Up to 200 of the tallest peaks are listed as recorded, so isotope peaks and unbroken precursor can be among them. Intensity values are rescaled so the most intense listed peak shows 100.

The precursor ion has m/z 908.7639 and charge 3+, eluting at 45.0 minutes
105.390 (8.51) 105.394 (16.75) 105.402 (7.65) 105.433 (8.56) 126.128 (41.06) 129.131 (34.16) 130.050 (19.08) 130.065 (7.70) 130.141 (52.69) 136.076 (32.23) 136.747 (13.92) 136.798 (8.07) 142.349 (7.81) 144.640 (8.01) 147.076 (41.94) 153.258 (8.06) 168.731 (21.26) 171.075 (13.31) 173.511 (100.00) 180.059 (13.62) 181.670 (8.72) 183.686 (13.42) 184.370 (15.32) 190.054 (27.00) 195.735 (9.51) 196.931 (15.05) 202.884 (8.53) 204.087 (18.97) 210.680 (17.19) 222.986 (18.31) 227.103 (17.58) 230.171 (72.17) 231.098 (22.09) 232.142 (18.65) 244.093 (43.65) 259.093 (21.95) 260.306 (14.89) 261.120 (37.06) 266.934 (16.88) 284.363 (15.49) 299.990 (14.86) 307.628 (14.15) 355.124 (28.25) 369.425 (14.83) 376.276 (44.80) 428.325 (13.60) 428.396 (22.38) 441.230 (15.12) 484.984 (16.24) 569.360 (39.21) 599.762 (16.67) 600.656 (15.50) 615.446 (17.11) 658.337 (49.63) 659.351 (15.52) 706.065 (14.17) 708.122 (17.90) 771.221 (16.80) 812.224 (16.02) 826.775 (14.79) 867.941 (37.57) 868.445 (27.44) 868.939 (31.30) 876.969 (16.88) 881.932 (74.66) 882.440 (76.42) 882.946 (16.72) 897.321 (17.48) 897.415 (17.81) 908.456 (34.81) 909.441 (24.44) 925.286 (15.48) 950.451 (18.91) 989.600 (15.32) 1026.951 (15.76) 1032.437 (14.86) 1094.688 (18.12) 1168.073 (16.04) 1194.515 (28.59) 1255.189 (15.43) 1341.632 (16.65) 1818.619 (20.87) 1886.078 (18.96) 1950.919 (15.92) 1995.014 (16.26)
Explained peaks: y1 +Q = 147.076; y2 +N = 261.120; b4 = 658.337; b6 +YE = 950.451; b8 +ED = 1194.515; b11++ +PNK[TMT6plex] = 881.932; b16++ = 1168.073; y2-NH3 = 244.093; PNK[TMT6plex] internal = 569.360; imm. Y = 136.076; tag ion = 230.171; reporter = 126.128; reporter = 129.131; reporter = 130.141; b11++ isotope = 882.440; b11++ 2nd isotope = 882.946
Call: [TMT6plex]-EANNYEEDPNK[TMT6plex]PTSWTENQ
Confidence: 90%
Molecular formula: C111[13C]8H176N28[15N]2O43; Intensity explained: 35%; Protein: Secretogranin-3 (SCG3, Q8WXD2); Observed mass: 2723.270 Da; Peptide ends: one end was not made by the enzyme; Order not shown by the fragments: E1-N4, Y5-E6, E7-D8, P9-K11, P12-T16

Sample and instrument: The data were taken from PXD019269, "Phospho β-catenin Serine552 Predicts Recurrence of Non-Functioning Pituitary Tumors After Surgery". Taxonomy: Homo sapiens. Experimental condition: material: pituitary tumour tissue; clinical group: non-functioning pituitary tumour; extract: TiO2 phosphopeptide enrichment; tmt channels: non-invasive/non-recurrent (126), invasive (127, 129), recurrent (130); fraction: bRPLC fraction 6. The protease used was trypsin. Instrument and fragmentation method: LTQ Orbitrap, HCD.